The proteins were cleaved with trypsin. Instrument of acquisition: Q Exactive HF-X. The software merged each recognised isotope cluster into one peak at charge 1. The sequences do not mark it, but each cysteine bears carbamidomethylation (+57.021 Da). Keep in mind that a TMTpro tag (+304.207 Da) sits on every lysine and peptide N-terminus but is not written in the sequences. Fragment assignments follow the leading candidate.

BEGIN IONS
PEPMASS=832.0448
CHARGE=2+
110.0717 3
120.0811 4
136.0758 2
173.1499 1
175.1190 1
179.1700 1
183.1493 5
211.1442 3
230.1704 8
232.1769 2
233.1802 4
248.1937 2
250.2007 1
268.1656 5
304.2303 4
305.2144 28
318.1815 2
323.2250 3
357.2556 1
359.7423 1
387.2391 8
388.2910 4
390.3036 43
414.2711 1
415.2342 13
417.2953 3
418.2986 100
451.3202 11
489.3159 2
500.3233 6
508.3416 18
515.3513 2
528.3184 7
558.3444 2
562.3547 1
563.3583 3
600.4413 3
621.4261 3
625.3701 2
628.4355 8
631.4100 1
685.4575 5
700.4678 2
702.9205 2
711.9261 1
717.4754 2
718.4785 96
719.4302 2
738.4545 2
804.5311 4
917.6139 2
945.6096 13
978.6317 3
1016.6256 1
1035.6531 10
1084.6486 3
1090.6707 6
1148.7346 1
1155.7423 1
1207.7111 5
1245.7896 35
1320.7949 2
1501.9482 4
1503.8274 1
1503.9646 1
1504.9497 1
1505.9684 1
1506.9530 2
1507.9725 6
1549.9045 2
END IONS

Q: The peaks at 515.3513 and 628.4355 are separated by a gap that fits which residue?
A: That is a gap of 113.0842, so it matches leucine or isoleucine (L/I) (residue mass 113.0841).

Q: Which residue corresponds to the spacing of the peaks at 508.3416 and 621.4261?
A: The step is 113.0845; leucine or isoleucine (L/I) has residue mass 113.0841 and matches it.

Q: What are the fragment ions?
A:
- y1, 451.3202
- y2, 508.3416
- y3, 621.4261
- y4, 718.4785
- y6, 978.6317
- y7, 1035.6531
- y8, 1148.7346
- y9, 1245.7896
- b1, 418.2986
- b2, 515.3513
- b3, 628.4355
- b4, 685.4575
- b6, 945.6096
- b8, 1155.7423
- y4-H2O, 700.4678
- a1, 390.3036
- a3, 600.4413
- a6, 917.6139
- internal-PI-CO, 183.1493
- internal-PI, 211.1442
- internal-PIG, 268.1656
- internal-IGF, 318.1815
- internal-PIGF, 415.2342
- internal-PIGFI, 528.3184
- internal-PIGFIP, 625.3701
- imm. F, 120.0811
- tag ion, 305.2144

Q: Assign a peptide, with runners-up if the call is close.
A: IPIGFIPLGK, 99%

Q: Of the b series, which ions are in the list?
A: b1, b2, b3, b4, b6 and b8.

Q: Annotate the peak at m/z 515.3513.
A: m/z: 515.3513 | Ion: b2 | Description: the first 2 residues (IP), charge 1+

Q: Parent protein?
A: Acylglycerol kinase, mitochondrial (AGK, A0A9F2WJJ1), residues 150 to 159.